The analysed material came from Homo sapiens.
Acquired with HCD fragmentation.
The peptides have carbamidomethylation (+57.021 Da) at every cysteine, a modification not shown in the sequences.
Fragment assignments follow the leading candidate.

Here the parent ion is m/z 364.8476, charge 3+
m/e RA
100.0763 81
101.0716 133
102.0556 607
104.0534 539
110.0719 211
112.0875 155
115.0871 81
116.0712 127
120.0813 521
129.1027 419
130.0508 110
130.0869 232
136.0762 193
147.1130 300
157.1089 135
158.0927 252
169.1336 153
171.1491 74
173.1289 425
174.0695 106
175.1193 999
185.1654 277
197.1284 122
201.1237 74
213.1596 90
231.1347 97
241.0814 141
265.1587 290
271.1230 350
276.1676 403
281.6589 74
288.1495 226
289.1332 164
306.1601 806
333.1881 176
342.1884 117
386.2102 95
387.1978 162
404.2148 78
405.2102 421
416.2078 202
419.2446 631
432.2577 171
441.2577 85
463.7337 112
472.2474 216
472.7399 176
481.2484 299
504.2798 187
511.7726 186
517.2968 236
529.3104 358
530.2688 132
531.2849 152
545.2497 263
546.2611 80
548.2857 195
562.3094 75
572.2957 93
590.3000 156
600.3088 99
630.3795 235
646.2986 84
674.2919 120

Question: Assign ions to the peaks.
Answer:
y1 175.1193
y2 306.1601
y3 419.2446
immonium E 102.0556
immonium M 104.0534
b2-NH3 271.1230
y7²⁺ 481.2484
b4 545.2497
y1-NH3 158.0927
b2 288.1495
y7-H2O²⁺ 472.2474
b3 416.2078
y4 548.2857
y7-NH3²⁺ 472.7399
y2-NH3 289.1332
immonium R-NH3 112.0875
y1-H2O 157.1089
immonium Q 101.0716
b5 674.2919
a5 646.2986

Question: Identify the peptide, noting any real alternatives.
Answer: MRQEELMR (very high)

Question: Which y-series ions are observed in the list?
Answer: y1, y2, y3, y4 and y7.

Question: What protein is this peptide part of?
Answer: WW domain-containing transcription regulator protein 1 (WWTR1, Q9GZV5), residues 249 to 256.

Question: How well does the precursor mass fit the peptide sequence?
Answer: Calc. m/z 364.8478, error -0.6 ppm.

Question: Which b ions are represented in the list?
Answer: b2, b3, b4 and b5.